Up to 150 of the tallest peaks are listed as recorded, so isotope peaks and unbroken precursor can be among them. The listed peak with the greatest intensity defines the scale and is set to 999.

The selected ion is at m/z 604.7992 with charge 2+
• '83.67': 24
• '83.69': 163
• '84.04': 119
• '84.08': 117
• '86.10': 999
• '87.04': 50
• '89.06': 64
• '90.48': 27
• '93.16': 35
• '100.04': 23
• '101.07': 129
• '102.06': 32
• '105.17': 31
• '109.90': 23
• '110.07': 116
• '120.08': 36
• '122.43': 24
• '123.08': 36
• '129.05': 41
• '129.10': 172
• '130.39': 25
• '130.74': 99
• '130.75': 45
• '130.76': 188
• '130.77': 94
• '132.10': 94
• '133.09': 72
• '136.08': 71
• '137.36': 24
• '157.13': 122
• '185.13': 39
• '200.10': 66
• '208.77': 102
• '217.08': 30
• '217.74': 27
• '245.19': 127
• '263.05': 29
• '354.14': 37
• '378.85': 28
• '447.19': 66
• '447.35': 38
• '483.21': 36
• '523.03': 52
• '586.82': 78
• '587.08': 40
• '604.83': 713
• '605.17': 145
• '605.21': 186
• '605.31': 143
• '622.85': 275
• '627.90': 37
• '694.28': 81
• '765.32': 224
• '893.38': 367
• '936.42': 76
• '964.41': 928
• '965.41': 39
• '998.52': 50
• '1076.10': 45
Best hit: SEHPDQAQAIL
How sure: 0.99
Also possible: none
Elemental formula: C51H81N15O19
Calculated mass: 1207.5833 Da
Matched intensity: 51%
Cleavages seen: 7 of 10
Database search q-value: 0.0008
From protein: Spectrin beta chain, non-erythrocytic 1 (SPTBN1, Q01082)
Protein positions: 1024-1034
Neutral mass: 1207.584 Da
Residues the ladder does not order: S1-E2, P4-Q6
Annotated peaks:
84.04 imm. E-H2O
86.10 imm. L/I
101.07 imm. Q
102.06 imm. E
110.07 imm. H
132.10 y1
157.13 int(AI-CO)
185.13 int(AI)
200.10 int(QA)
217.08 b2
245.19 y2
354.14 b3
447.19 b8++
694.28 b6
765.32 b7
893.38 b8
936.42 a9
964.41 b9
965.41 b9 iso1

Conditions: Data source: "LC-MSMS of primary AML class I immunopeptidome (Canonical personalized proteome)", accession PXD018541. Sample source (organism): Homo sapiens. About 98 million thawed leukemic blasts were snap-frozen. MHC class I peptides were immunopurified and analysed by label-free LC-MS/MS on a Q Exactive HF, mostly in two technical replicates per sample. Sample conditions: material: leukemic blasts; clinical group: acute myeloid leukemia; extract: MHC class I peptides. Sample preparation did not include digestion with a protease. Instrument for these spectra: Q Exactive HF.